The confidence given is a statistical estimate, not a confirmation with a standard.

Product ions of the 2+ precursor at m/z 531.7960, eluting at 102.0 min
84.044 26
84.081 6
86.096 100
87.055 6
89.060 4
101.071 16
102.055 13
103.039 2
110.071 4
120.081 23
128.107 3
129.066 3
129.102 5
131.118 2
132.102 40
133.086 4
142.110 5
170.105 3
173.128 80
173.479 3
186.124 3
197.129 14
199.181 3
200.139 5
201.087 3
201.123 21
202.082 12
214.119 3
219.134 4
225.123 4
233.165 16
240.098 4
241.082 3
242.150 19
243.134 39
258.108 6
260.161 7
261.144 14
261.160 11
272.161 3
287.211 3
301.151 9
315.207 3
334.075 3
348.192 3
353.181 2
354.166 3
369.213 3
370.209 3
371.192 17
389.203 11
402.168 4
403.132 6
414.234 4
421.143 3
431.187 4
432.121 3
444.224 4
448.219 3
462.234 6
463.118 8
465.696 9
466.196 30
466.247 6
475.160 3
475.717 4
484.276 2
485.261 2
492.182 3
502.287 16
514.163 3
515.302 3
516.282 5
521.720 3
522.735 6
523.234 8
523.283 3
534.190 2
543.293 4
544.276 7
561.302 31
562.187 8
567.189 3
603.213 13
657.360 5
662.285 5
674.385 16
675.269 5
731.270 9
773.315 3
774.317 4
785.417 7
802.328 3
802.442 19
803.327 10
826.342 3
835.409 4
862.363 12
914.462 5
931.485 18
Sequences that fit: {"FLSNVLQEL": 0.99}
Mods: none
Molecular formula: C49H79N11O15
Calculated monoisotopic mass: 1061.5757 Da
Mass error: +1.6 ppm
Explained intensity: 68%
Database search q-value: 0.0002
Measured neutral mass: 1061.577 Da
Residues the ladder does not order: F1-L2
Fragment assignments: 86.096 [imm(L/I)]; 173.128 [int. LS-CO]; 132.102 [y1]; 243.134 [y2-H2O]; 561.302 [b5]; 84.044 [imm(E-H2O)]; 120.081 [imm(F)]; 201.123 [int. LS]; 242.150 [int. LQ]; 802.442 [b7]; 931.485 [b8]; 371.192 [y3-H2O]; 502.287 [y4]; 674.385 [b6]; 101.071 [imm(Q)]; 233.165 [a2]; 261.144 [y2]; 102.055 [imm(E)]; 202.082 [int. SN]; 389.203 [y3]; 261.160 [b2]; 301.151 [int. SNV]; 544.276 [b5-NH3]; 785.417 [b7-NH3]; 258.108 [int. QE]; 87.055 [imm(N)]; 462.234 [b4]; 657.360 [b6-NH3]; 914.462 [b8-NH3]; 414.234 [int. LSNV]; 543.293 [b5-H2O]; 240.098 [int. QE-H2O]; 444.224 [b4-H2O]; 523.283 [parent-NH3++]; 214.119 [int. NV]; 348.192 [b3]; 186.124 [int. NV-CO]; 484.276 [y4-H2O]; 485.261 [y4-NH3]

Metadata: The sample was prepared from Homo sapiens. Conditions of this sample: run type: fraction series; strain: SK-N-MC expressing HLA-A*02:01; material: cells; health: Ewing sarcoma; treatment: interferon gamma; dose: 100 IU/mL; time: 24 h; extract: HLA class I peptides (bb7.2 immunoprecipitation); fraction: 6. The experiment did not involve protease digestion of the sample. For these measurements the instrument was Orbitrap Fusion and fragmentation was done by HCD.